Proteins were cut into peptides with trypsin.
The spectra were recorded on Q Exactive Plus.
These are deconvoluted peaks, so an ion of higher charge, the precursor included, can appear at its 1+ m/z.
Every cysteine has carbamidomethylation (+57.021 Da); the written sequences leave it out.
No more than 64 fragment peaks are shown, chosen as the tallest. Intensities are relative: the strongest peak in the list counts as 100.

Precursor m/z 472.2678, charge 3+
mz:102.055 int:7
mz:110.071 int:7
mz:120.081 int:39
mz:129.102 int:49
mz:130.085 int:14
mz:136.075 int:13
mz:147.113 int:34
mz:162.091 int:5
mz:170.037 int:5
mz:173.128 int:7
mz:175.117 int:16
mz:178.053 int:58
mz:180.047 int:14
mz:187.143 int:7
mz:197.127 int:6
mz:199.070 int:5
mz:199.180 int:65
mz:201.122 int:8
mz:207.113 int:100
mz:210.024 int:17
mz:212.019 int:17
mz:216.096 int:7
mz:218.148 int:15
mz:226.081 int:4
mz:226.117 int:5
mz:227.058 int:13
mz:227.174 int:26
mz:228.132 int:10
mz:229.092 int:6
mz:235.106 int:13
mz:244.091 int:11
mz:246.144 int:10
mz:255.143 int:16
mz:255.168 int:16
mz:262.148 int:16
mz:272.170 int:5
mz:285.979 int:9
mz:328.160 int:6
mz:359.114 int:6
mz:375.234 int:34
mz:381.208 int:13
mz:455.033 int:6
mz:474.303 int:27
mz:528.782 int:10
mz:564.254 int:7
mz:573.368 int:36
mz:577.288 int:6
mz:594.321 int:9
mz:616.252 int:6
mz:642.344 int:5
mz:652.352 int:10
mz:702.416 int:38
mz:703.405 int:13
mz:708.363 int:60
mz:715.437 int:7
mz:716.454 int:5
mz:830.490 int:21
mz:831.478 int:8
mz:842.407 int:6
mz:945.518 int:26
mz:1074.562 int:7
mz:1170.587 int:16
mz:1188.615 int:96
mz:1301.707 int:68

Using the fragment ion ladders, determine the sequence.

The precursor ion at m/z 472.2678 carries charge 3+, so its neutral mass is 1413.782 Da.

The y ions, taken from the C-terminus, build up from water plus a proton (19.018):
y1 175.117: +156.099 = R
y2 262.148: +87.031 = S
y3 375.234: +113.086 = L/I
y4 474.303: +99.069 = V
y5 573.368: +99.065 = V
y6 702.416: +129.048 = E
y8 945.518: +243.102 = tentatively D + K, or D + Q, or E + N, or G + W, order unknown
y9 1074.562: +129.044 = E
y10 1188.615: +114.053 = N
y11 1301.707: +113.092 = L/I
Step from the last y ion to MH+: 113.08 = L/I

The b ions, taken from the N-terminus, build up from a proton (1.007):
b2 227.174: +226.167 = perhaps L/I + L/I
b ion 842.407: +615.233 = a gap (residues unknown)

These singly charged ions give only part of the sequence: LLNE<gap 243.102>EVVLSR. Mass does not tell L from I, so L stands for either.

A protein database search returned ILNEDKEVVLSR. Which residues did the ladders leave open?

- DK: calculated 243.122, observed 243.102
The peptide's calculated mass is 1413.783 Da.

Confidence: firm
Marked peaks:
| m/z | ion |
|---|---|
| 175.117 | y1 |
| 262.148 | y2 |
| 375.234 | y3 |
| 474.303 | y4 |
| 573.368 | y5 |
| 702.416 | y6 |
| 830.490 | y7 |
| 945.518 | y8 |
| 1074.562 | y9 |
| 1188.615 | y10 |
| 1301.707 | y11 |
| 227.174 | b2 |
| 842.407 | b7 |
| 528.782 | y9-H2O(2+) |
| 1170.587 | y10-H2O |
| 642.344 | y11-H2O(2+) |
| 199.180 | a2 |
| 102.055 | imm E |